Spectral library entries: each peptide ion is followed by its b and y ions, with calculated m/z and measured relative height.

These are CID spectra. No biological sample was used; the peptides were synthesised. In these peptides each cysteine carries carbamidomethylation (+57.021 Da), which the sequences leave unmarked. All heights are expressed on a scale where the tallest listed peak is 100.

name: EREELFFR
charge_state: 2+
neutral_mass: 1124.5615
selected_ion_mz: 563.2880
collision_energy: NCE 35
mz Intensity Ion
175.12 6 y1
286.15 4 b2
291.67 1 y4 2+
322.19 7 y2
356.19 1 y5 2+
402.70 1 b6 2+
415.19 3 b3
469.26 14 y3
498.77 100 y7 2+
544.24 11 b4
582.34 20 y4
657.32 5 b5
711.38 8 y5
804.39 15 b6
840.43 18 y6
951.46 13 b7
//

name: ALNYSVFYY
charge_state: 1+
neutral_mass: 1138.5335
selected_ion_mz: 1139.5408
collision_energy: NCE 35
mz Intensity Ion
345.14 1 y2
462.23 6 b4
492.21 1 y3
549.27 3 b5
591.28 1 y4
648.34 18 b6
678.31 3 y5
795.40 40 b7
841.38 5 y6
955.42 4 y7
958.47 100 b8
1068.50 1 y8
//

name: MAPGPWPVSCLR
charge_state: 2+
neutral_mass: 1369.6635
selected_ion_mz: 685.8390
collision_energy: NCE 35
mz Intensity Ion
203.08 1 b2
288.20 1 y2
300.14 1 b3
357.16 1 b4
366.20 1 y6 2+
448.23 1 y3
454.21 1 b5
459.24 2 y7 2+
507.76 2 y8 2+
535.27 1 y4
536.27 1 y9 2+
584.80 100 y10 2+
620.32 2 y11 2+
634.33 1 y5
640.29 2 b6
731.39 3 y6
737.34 1 b7
836.41 1 b8
917.47 1 y7
923.44 1 b9
1014.52 2 y8
1071.54 1 y9
1083.47 1 b10
1168.59 1 y10
1196.56 1 b11
1239.63 1 y11
//

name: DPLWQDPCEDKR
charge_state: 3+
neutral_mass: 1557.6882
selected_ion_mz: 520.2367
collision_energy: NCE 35
mz Intensity Ion
152.11 1 y2 2+
175.12 2 y1
213.09 4 b2
274.15 1 y4 2+
303.21 17 y2
326.17 17 b3
354.16 1 y5 2+
402.69 100 y6 2+
418.24 1 y3
460.20 11 y7 2+
512.25 14 b4
524.23 4 y8 2+
547.28 2 y4
617.27 64 y9 2+
640.31 4 b5
673.81 36 y10 2+
692.80 1 b11 2+
707.31 2 y5
722.34 1 y11 2+
755.34 23 b6
804.37 9 y6
852.39 1 b7
919.39 1 y7
1012.42 1 b8
1047.45 1 y8
1141.46 1 b9
1256.49 2 b10
//

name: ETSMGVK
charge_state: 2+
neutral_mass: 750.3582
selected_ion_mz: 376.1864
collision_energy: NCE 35
mz Intensity Ion
147.11 33 y1
231.10 1 b2
246.18 7 y2
261.14 3 y5 2+
303.20 100 y3
311.67 1 y6 2+
318.13 1 b3
434.24 10 y4
449.17 1 b4
506.19 1 b5
521.28 15 y5
605.26 1 b6
622.32 1 y6
//

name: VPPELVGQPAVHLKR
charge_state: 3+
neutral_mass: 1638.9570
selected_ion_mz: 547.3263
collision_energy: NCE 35
mz Intensity Ion
175.12 3 y1
197.13 6 b2
277.18 1 y4 2+
294.18 1 b3
303.21 1 y2
326.72 1 y5 2+
362.23 1 y6 2+
410.76 3 y7 2+
416.30 2 y3
423.22 2 b4
474.79 2 y8 2+
503.30 10 y9 2+
536.31 3 b5
552.84 1 y10 2+
553.36 2 y4
609.38 4 y11 2+
612.84 1 b12 2+
635.38 4 b6
652.43 2 y5
669.38 1 b13 2+
673.90 3 y12 2+
692.40 1 b7
722.43 100 y13 2+
733.43 2 b14 2+
770.95 5 y14 2+
820.46 4 b8
820.52 4 y7
917.51 1 b9
948.57 1 y8
988.55 1 b10
1005.60 1 y9
1087.61 1 b11
1104.66 1 y10
1337.76 1 b13
//

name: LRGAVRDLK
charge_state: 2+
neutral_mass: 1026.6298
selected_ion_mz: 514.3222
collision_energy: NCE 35
mz Intensity Ion
147.11 1 y1
249.16 1 b5 2+
260.20 7 y2
266.17 2 y4 2+
270.19 10 b2
327.21 10 b3
351.22 4 y6 2+
375.22 5 y3
379.73 8 y7 2+
384.73 100 b7 2+
398.25 4 b4
441.27 27 b8 2+
457.78 9 y8 2+
497.32 36 b5
531.32 3 y4
630.39 9 y5
653.42 3 b6
701.43 3 y6
758.45 20 y7
768.45 3 b7
881.53 6 b8
914.55 1 y8
//

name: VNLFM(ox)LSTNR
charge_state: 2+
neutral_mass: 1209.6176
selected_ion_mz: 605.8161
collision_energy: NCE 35
mz Intensity Ion
175.12 2 y1
214.12 36 b2
289.16 8 y2
327.20 30 b3
369.18 2 y6 2+
390.21 34 y3
442.72 3 y7 2+
474.27 13 b4
477.24 73 y4
499.26 36 y8 2+
556.28 22 y9 2+
590.33 46 y5
621.31 11 b5
734.39 35 b6
737.36 70 y6
821.42 13 b7
884.43 100 y7
922.47 3 b8
997.51 62 y8
1036.51 6 b9
1111.56 3 y9
//